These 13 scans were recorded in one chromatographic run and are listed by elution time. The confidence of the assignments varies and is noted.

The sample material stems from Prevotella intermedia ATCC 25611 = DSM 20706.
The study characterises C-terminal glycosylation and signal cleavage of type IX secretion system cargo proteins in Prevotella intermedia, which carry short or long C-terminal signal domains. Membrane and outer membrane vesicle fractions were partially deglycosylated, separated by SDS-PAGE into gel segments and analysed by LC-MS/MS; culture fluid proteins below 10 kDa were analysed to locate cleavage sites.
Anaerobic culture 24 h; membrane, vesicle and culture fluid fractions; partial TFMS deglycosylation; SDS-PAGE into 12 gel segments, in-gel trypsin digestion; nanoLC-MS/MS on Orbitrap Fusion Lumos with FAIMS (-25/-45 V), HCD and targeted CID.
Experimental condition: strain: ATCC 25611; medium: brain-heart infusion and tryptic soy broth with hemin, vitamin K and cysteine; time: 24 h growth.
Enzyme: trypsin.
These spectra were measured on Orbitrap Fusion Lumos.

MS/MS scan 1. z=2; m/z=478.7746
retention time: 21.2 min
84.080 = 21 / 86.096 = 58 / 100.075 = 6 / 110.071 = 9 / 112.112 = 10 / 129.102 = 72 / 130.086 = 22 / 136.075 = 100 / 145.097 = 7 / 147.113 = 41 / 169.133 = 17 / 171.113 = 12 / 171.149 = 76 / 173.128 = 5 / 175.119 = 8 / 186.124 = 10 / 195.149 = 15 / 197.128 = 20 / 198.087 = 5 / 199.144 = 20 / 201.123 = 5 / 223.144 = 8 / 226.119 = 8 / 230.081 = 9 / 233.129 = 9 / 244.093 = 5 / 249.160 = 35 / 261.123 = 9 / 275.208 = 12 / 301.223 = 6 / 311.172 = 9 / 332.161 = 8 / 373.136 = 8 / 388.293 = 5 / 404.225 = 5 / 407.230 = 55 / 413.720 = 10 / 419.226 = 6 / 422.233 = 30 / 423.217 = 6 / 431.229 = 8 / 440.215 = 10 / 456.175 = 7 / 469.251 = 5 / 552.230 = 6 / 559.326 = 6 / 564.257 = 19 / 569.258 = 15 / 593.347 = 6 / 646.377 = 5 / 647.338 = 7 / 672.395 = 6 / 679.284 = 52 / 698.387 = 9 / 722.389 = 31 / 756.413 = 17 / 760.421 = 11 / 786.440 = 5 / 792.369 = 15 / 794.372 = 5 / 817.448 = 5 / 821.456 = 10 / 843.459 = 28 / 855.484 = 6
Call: no peptide assigned

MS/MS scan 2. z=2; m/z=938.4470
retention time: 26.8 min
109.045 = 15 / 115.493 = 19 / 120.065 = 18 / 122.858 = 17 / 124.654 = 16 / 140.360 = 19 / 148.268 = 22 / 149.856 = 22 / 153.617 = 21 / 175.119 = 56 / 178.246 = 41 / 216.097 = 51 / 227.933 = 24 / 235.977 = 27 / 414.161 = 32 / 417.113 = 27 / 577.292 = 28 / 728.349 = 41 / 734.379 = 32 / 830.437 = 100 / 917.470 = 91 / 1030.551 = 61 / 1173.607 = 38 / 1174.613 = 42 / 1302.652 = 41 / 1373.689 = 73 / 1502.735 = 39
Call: SGAASEAEE(+14.02)LSPAETKER
P(correct): 85%
Other candidates: another sequence or form (15%)
Peak assignments: 175.119: y1 | 830.437: y7 | 917.470: y8 | 1030.551: y9 | 1173.607: y10 | 1302.652: y11 | 1373.689: y12 | 1502.735: y13 | 216.097: b3 | 1174.613: y10 iso1

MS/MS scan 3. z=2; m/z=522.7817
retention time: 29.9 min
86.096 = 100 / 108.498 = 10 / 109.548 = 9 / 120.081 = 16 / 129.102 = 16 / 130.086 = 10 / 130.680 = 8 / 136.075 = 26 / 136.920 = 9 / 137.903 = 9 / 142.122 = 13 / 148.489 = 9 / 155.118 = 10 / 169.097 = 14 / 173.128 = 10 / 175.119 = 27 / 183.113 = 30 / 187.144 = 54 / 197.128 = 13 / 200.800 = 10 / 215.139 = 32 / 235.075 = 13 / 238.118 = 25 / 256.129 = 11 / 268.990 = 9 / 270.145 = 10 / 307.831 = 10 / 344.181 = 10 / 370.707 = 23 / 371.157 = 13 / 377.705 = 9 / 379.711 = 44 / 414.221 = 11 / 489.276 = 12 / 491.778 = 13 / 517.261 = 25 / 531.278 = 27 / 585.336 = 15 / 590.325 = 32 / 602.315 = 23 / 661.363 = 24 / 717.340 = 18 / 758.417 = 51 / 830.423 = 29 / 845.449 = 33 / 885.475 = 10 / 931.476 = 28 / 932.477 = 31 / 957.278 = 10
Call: no reliable match

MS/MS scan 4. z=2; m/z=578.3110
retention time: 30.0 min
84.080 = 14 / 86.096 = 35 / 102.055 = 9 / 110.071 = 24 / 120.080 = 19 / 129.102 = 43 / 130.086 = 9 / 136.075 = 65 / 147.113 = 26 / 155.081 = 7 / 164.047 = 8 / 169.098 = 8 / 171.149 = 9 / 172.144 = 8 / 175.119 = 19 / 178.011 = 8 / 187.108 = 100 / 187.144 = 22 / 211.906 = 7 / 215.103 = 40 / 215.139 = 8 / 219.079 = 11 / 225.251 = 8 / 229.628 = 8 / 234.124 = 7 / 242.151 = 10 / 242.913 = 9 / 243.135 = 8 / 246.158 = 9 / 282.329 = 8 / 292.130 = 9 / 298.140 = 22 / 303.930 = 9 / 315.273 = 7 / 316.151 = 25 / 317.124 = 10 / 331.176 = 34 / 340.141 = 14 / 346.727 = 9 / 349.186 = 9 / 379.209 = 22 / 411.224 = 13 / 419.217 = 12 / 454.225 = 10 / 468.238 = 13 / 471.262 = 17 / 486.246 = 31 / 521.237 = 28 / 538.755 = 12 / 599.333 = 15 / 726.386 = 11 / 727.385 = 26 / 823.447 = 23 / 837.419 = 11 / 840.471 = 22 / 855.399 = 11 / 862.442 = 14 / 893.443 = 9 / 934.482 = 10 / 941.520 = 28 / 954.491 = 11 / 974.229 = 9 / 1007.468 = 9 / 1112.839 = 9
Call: DVTLQLHW(+15.99)K
P(correct): 75%
Other candidates: another sequence or form (25%)
Peak assignments: 147.113: y1 | 349.186: y2 | 486.246: y3 | 599.333: y4 | 727.385: y5 | 840.471: y6 | 941.520: y7 | 471.262: y7²⁺ | 215.103: b2 | 316.151: b3 | 129.102: y1-H2O | 130.086: y1-NH3 | 331.176: y2-H2O | 468.238: y3-H2O | 823.447: y6-NH3 | 298.140: b3-H2O | 411.224: b4-H2O | 187.108: a2 | 187.144: TL-CO internal | 215.139: TL internal | 242.151: LQ internal | 340.141: HW(+15.99) internal | 379.209: QLH internal | 84.080: imm K-NH3 | 86.096: imm L/I | 110.071: imm H

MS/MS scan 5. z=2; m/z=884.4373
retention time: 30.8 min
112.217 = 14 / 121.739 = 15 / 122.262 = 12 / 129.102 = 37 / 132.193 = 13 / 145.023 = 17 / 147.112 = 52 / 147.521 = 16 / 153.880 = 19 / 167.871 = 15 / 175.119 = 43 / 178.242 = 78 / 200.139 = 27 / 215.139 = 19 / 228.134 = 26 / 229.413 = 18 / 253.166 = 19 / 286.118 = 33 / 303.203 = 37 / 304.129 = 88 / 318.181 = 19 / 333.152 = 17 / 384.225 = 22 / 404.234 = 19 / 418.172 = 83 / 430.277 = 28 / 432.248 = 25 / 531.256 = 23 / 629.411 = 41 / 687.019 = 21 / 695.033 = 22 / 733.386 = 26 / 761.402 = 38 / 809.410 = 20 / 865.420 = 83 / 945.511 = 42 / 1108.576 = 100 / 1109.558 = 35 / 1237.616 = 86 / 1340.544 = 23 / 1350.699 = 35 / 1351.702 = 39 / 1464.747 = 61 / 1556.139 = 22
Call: TW(+15.99)NLEYNSDNRLVK
P(correct): 75%
Other candidates: another sequence or form (25%)
Peak assignments: 147.112: y1 | 629.411: y5 | 945.511: y8 | 1108.576: y9 | 1237.616: y10 | 1350.699: y11 | 1464.747: y12 | 304.129: b2 | 418.172: b3 | 531.256: b4 | 129.102: y1-H2O | 286.118: b2-H2O | 200.139: NL-CO internal | 228.134: NL internal | 1351.702: y11 iso1

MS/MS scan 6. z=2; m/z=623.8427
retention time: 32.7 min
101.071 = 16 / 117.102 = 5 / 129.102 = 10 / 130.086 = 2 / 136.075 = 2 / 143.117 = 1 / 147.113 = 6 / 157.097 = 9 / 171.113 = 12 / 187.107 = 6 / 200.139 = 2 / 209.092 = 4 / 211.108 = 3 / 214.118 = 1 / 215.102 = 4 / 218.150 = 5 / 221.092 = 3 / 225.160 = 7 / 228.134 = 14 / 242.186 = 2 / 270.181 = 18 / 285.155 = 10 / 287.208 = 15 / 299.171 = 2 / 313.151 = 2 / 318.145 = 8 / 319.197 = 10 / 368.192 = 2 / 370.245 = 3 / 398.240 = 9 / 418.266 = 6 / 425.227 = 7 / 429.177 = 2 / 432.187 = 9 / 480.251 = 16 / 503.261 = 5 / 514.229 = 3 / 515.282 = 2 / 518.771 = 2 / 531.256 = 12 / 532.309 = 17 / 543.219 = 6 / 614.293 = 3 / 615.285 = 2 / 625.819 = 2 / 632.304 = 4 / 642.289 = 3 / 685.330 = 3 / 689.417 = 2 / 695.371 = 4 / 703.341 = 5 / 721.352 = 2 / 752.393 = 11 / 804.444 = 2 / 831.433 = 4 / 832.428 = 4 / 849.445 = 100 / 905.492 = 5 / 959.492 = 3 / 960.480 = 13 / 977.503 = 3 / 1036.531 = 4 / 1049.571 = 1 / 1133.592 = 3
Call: unknown

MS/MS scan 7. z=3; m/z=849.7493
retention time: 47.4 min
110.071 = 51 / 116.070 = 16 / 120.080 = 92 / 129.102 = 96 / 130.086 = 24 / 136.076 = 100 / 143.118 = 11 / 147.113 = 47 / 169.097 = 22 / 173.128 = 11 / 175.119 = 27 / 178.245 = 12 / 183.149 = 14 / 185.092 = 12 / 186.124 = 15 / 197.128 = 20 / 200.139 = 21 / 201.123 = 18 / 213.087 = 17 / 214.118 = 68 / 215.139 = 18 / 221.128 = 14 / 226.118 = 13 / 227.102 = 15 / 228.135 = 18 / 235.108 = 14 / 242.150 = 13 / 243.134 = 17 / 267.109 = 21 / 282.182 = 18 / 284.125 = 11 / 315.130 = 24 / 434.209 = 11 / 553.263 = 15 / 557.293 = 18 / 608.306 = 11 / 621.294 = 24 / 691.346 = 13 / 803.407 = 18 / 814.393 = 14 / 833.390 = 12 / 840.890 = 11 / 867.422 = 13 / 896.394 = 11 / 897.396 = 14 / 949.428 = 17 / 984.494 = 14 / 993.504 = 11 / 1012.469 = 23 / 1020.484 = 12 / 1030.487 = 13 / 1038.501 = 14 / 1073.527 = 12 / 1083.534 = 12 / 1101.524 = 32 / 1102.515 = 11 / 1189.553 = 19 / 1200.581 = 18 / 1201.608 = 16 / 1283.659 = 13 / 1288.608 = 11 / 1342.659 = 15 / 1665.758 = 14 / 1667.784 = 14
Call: EHIDLTGTYAVVGEIVEN(+0.98)PETMK via the M+1 peak
P(correct): 60%
Other candidates: another sequence or form (40%)
Peak assignments: 147.113: y1 | 267.109: b2 | 608.306: b5 | 867.422: b8 | 434.209: b8²⁺ | 1030.487: b9 | 1101.524: b10 | 1200.581: b11 | 129.102: y1-H2O | 130.086: y1-NH3 | 691.346: b6-H2O | 1012.469: b9-H2O | 1073.527: a10 | 110.071: imm H | 136.076: imm Y

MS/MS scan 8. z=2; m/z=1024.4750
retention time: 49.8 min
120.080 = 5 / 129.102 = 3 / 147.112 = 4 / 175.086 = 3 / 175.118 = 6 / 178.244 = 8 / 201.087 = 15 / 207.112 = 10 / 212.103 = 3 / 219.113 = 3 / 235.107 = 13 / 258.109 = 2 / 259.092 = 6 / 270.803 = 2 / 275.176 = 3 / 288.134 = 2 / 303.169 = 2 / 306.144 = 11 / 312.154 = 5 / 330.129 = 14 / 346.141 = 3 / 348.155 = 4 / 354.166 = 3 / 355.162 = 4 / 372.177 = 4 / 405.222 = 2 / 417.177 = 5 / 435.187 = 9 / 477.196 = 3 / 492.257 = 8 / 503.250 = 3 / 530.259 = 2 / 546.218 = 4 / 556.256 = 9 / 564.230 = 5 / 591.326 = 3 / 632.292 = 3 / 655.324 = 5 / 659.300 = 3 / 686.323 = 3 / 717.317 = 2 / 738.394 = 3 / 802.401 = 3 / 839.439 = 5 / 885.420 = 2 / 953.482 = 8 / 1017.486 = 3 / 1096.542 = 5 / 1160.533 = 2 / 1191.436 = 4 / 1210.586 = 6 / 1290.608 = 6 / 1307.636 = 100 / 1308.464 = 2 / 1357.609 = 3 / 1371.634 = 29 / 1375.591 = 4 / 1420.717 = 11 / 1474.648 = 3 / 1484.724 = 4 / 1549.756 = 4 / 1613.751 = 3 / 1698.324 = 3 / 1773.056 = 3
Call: SFAEELPNE(+14.02)NTFVSFM(+15.99)R
P(correct): 90%
Peak assignments: 175.118: y1 | 556.256: y4 | 655.324: y5 | 802.401: y6 | 1017.486: y8 | 1160.533: y9 | 1371.634: y11 | 686.323: y11²⁺ | 1484.724: y12 | 1613.751: y13 | 235.107: b2 | 306.144: b3 | 435.187: b4 | 564.230: b5 | 405.222: y3-CH4SO | 492.257: y4-CH4SO | 591.326: y5-CH4SO | 738.394: y6-CH4SO | 839.439: y7-CH4SO | 885.420: y7-H2O | 953.482: y8-CH4SO | 1096.542: y9-CH4SO | 1210.586: y10-CH4SO | 1307.636: y11-CH4SO | 1420.717: y12-CH4SO | 1549.756: y13-CH4SO | 288.134: b3-H2O | 417.177: b4-H2O | 546.218: b5-H2O | 659.300: b6-H2O | 207.112: a2 | 330.129: AEE internal | 348.155: FAE internal | 354.166: EEL-H2O internal | 355.162: PNE(+14.02) internal | 372.177: EEL internal | 477.196: FAEE internal | 717.317: PNE(+14.02)NTF internal | 120.080: imm F

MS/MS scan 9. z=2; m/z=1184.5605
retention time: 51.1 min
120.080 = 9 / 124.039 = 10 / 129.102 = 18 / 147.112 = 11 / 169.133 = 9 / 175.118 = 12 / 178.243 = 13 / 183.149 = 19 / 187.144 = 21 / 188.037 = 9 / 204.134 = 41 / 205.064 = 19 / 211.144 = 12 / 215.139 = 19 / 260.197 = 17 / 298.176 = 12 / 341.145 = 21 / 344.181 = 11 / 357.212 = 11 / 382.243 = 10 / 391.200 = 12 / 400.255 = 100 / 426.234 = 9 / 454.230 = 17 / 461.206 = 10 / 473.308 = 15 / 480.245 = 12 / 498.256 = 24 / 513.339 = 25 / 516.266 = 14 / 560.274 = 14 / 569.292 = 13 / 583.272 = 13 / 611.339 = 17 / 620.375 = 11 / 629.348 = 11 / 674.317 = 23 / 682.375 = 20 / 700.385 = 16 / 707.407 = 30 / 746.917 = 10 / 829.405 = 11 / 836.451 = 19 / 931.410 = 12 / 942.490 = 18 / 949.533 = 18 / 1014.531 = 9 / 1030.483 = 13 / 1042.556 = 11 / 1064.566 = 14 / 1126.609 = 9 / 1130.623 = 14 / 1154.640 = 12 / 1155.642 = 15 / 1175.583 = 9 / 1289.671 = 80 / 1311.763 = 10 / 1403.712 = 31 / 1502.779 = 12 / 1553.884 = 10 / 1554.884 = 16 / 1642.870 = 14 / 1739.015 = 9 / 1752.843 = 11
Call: GM(+15.99)SNPLSM(+31.99)VNPQDIESFNVLK
P(correct): 90%
Peak assignments: 147.112: y1 | 260.197: y2 | 473.308: y4 | 620.375: y5 | 707.407: y6 | 836.451: y7 | 949.533: y8 | 1064.566: y9 | 1289.671: y11 | 1403.712: y12 | 1502.779: y13 | 1752.843: y15 | 205.064: b2 | 129.102: y1-H2O | 1175.583: y10-NH3 | 298.176: PLS internal | 341.145: PQD internal | 454.230: PQDI internal | 461.206: PLSM(+31.99) internal | 560.274: PLSM(+31.99)V internal | 583.272: PQDIE internal | 674.317: PLSM(+31.99)VN internal | 120.080: imm F

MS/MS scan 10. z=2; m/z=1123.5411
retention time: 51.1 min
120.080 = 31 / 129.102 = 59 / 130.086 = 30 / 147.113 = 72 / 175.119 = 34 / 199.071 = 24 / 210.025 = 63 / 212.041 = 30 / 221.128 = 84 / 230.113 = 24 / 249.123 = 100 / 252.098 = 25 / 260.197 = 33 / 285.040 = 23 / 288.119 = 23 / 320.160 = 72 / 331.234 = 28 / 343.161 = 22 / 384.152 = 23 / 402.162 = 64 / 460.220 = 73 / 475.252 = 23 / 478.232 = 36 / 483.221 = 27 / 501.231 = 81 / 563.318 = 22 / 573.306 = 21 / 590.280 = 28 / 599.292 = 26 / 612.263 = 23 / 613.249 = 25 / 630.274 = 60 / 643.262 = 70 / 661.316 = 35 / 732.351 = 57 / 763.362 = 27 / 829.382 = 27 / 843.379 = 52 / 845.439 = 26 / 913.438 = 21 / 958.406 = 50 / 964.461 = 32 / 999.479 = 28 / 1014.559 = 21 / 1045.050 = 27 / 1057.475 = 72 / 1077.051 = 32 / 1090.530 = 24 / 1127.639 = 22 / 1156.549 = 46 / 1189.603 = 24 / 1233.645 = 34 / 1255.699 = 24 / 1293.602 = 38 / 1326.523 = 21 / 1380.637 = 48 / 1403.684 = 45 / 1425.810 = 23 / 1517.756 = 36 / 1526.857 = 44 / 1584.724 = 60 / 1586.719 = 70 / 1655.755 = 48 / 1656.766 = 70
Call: unknown

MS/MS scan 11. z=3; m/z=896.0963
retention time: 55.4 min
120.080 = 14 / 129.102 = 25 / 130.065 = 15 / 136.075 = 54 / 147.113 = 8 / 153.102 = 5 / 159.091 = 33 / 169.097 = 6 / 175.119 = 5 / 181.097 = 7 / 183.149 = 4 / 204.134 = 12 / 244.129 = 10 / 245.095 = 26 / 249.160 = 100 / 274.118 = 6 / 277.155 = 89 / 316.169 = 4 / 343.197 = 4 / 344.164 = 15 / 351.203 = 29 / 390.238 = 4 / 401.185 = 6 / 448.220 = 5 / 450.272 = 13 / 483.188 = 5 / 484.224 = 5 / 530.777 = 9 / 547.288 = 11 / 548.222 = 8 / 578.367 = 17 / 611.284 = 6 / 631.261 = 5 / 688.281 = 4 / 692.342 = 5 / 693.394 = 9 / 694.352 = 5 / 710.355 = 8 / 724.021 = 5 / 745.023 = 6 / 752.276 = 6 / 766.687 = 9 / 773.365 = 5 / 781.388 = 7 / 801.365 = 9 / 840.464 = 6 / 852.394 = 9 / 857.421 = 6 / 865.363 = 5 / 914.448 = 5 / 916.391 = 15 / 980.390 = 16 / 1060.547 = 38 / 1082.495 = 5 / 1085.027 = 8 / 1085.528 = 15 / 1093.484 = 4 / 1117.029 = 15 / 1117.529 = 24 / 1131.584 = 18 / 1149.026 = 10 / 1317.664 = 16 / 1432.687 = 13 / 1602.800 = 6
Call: IYLPM(+15.99)VGMM(+31.99)GIDWAYGFDKVFGK
P(correct): 35%
Other candidates: IYLPM(+15.99)VGM(+31.99)MGIDWAYGFDKVFGK (30%); IYLPMVGM(+31.99)M(+15.99)GIDWAYGFDKVFGK (25%); another sequence or form (10%)
The peaks do not settle the modification site.
Peak assignments (first sequence): 147.113: y1 | 204.134: y2 | 351.203: y3 | 450.272: y4 | 578.367: y5 | 693.394: y6 | 840.464: y7 | 1060.547: y9 | 530.777: y9²⁺ | 1131.584: y10 | 1317.664: y11 | 1432.687: y12 | 1602.800: y14 | 1149.026: y20²⁺ | 277.155: b2 | 390.238: b3 | 129.102: y1-H2O | 1117.029: y20-CH4SO²⁺ | 249.160: a2 | 244.129: DK internal | 245.095: PM(+15.99) internal | 343.197: DKV internal | 344.164: PM(+15.99)V internal | 401.185: PM(+15.99)VG internal | 448.220: GFDK internal | 483.188: YGFD internal | 120.080: imm F | 136.075: imm Y | 159.091: imm W | 1117.529: y20-CH4SO²⁺ iso1

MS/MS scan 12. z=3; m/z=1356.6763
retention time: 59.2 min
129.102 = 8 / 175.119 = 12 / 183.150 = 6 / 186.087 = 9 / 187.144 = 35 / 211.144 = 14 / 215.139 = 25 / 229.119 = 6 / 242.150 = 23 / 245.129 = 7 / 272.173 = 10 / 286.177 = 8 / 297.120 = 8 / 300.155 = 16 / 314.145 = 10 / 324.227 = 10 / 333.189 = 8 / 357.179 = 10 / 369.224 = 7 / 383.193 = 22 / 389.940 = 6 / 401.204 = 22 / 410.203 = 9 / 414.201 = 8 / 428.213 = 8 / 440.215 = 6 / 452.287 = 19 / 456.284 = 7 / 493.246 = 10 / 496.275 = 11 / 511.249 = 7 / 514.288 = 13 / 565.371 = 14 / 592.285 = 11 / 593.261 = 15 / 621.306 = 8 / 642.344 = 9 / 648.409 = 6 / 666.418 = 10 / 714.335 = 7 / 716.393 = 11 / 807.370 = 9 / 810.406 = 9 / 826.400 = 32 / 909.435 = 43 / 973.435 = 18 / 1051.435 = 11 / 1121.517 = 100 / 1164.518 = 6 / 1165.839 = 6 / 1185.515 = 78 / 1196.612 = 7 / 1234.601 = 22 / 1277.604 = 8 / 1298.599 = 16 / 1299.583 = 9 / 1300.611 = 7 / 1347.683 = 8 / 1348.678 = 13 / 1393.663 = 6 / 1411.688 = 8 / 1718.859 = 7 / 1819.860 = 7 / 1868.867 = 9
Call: TIADLQGQPILQLTPFFTQADEDIIIPDM(+15.99)PHC(+57.02)VSAR via the M+1 peak
P(correct): 35%
Other candidates: TIADLQGQ(+0.98)PILQLTPFFTQADEDIIIPDM(+15.99)PHC(+57.02)VSAR (25%); TIADLQGQPILQ(+0.98)LTPFFTQADEDIIIPDM(+15.99)PHC(+57.02)VSAR (10%); TIADLQGQPILQLTPFFTQ(+0.98)ADEDIIIPDM(+15.99)PHC(+57.02)VSAR (10%); another sequence or form (20%)
Deamidation and a 13C precursor both add about 1 Da.
Peak assignments (first sequence): 175.119: y1 | 333.189: y3 | 592.285: y5 | 826.400: y7 | 973.435: y8 | 1185.515: y10 | 593.261: y10²⁺ | 1298.599: y11 | 1411.688: y12 | 215.139: b2 | 286.177: b3 | 401.204: b4 | 514.288: b5 | 642.344: b6 | 909.435: y8-CH4SO | 1121.517: y10-CH4SO | 1234.601: y11-CH4SO | 1347.683: y12-CH4SO | 1393.663: y12-H2O | 1819.860: y16-CH4SO | 383.193: b4-H2O | 496.275: b5-H2O | 810.406: b8-NH3 | 187.144: a2 | 300.155: IAD internal | 314.145: QGQ internal | 324.227: PIL internal | 357.179: DLQ internal | 414.201: DLQG internal | 428.213: ADLQ internal | 452.287: QPIL internal | 456.284: LQLT internal | 493.246: TPFF internal | 565.371: PILQL internal | 621.306: PFFTQ internal | 666.418: PILQLT internal | 1348.678: y12-CH4SO iso1

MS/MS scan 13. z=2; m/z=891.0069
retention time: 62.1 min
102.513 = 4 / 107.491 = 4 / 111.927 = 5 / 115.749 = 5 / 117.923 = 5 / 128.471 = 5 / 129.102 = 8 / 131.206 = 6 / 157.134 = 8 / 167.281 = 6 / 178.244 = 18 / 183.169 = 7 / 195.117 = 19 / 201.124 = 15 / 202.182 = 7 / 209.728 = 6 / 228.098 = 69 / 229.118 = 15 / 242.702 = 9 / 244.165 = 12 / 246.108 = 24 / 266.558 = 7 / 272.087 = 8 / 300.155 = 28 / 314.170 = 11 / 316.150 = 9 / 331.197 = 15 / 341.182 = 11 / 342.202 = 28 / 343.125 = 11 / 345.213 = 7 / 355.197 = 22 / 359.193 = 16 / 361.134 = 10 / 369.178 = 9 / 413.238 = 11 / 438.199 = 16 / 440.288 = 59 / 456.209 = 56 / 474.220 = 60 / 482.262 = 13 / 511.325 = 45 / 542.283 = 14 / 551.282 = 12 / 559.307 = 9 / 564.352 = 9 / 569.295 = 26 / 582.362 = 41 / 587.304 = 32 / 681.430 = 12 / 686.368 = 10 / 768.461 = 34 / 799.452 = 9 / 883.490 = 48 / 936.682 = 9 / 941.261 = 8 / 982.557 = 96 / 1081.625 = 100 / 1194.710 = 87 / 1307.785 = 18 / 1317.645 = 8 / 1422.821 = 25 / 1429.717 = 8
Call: SSAIDILVVDSVAALT(-18.01)PK
P(correct): 60%
Other candidates: another sequence or form (40%)
Peak assignments: 244.165: y2 | 440.288: y4 | 511.325: y5 | 582.362: y6 | 681.430: y7 | 768.461: y8 | 883.490: y9 | 982.557: y10 | 1081.625: y11 | 1194.710: y12 | 1307.785: y13 | 1422.821: y14 | 246.108: b3 | 359.193: b4 | 474.220: b5 | 587.304: b6 | 799.452: b8 | 129.102: y1-H2O | 564.352: y6-H2O | 228.098: b3-H2O | 341.182: b4-H2O | 456.209: b5-H2O | 569.295: b6-H2O | 331.197: a4 | 559.307: a6 | 201.124: ID-CO internal | 229.118: ID internal | 300.155: AID internal | 314.170: VVD internal | 342.202: IDI internal | 413.238: AIDI internal